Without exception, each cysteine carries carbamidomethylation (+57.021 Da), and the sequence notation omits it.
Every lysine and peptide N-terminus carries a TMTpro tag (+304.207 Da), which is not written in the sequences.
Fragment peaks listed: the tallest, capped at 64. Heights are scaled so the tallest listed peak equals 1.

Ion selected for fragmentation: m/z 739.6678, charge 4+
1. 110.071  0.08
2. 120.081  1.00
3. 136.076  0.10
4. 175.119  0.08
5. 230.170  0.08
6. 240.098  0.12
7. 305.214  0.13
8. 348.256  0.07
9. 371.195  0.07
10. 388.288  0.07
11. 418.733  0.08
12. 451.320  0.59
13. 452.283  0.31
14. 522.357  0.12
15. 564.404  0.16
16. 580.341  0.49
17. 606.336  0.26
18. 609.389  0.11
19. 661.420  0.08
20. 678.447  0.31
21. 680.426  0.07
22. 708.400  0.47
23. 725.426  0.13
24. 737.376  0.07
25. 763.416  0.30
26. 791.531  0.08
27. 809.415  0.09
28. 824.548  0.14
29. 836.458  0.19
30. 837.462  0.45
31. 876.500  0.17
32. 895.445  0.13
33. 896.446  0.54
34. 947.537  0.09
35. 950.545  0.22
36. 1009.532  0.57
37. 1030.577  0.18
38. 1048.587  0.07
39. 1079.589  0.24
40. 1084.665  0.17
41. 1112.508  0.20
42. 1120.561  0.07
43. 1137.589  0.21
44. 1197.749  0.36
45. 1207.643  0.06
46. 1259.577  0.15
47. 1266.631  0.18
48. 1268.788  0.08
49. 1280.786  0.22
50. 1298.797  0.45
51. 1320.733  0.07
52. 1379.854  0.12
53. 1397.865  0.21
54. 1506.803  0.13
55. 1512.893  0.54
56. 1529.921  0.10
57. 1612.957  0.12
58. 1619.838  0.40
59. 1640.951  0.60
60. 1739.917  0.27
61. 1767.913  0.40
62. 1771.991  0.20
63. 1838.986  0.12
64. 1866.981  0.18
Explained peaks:
451.320,y1
564.404,y2
678.447,y3
791.531,y4
824.548,b2
1084.665,b4
1197.749,b5
1298.797,b6
1397.865,b7
1512.893,b8
1640.951,b9
1771.991,b10
1009.532,b12^2
661.420,y3-NH3
1280.786,b6-H2O
1379.854,b7-H2O
1612.957,a9
120.081,Imm-F
136.076,Imm-Y
305.214,tag ion
Proposed sequence: SKPYLTVDQMMDFINLK (firm)
Chemical formula: C116[13C]21H222N24[15N]6O36S2
Calculated mass: 2954.6431 Da
Intensity explained: 44%
Cleavages seen: 13 of 16
Protein match: 1-phosphatidylinositol 4,5-bisphosphate phosphodiesterase beta-1 (Plcb1, P10687)
Taxon: Rattus norvegicus
Neutral mass: 2954.642 Da
Likely co-fragmented peptide: FQQQLEQLSAMGFLNR/3 at m/z 738.73, with y1 175.119, b2 580.341, y5 606.336, b3 708.400, y6 737.376, b4 836.458, y8 895.445

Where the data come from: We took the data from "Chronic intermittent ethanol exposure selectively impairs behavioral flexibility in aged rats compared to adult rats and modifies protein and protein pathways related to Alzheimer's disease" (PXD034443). Taxon: Rattus norvegicus. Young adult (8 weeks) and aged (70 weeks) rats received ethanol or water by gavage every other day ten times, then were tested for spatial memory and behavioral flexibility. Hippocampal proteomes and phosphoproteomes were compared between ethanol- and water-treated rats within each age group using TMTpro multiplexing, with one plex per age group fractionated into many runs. Recorded for this sample: material: hippocampus; time: aged (70 weeks old at start); tmt mix: ethanol gavage and water gavage rats; fraction: 18. Digestion of the proteins employed trypsin. Acquisition was done on Q Exactive HF.